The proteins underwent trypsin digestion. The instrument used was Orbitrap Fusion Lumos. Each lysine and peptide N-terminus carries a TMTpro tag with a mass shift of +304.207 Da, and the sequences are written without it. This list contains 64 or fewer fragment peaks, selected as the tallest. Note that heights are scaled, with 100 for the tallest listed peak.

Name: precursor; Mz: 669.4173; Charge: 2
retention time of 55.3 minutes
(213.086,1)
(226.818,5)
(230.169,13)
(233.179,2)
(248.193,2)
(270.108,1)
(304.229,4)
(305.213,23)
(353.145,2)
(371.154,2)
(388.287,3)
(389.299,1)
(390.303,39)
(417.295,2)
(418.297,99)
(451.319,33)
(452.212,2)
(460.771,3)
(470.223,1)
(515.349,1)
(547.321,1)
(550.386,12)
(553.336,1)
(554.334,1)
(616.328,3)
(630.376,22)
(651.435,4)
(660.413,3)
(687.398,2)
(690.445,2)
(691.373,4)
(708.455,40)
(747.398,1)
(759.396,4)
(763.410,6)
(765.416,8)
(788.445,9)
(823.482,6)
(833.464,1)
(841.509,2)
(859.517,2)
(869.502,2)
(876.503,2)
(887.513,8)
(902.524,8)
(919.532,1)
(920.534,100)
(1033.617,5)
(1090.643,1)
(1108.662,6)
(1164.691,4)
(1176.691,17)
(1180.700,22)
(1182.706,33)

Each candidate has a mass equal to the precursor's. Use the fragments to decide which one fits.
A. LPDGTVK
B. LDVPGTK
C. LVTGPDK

A fits best.

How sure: 99%
Peak labels: PD internal = 213.086, PDG internal = 270.108, tag ion = 305.213, PDGT internal = 371.154, a1 = 390.303, b1 = 418.297, y1 = 451.319, y6²⁺ = 460.771, PDGTV internal = 470.223, b2 = 515.349, y2 = 550.386, b3 = 630.376, y3 = 651.435, parent-H2O²⁺ = 660.413, b4 = 687.398, y4-H2O = 690.445, y4 = 708.455, b5 = 788.445, y5 = 823.482, a6 = 859.517, b6-H2O = 869.502, b6 = 887.513, y6-H2O = 902.524, y6 = 920.534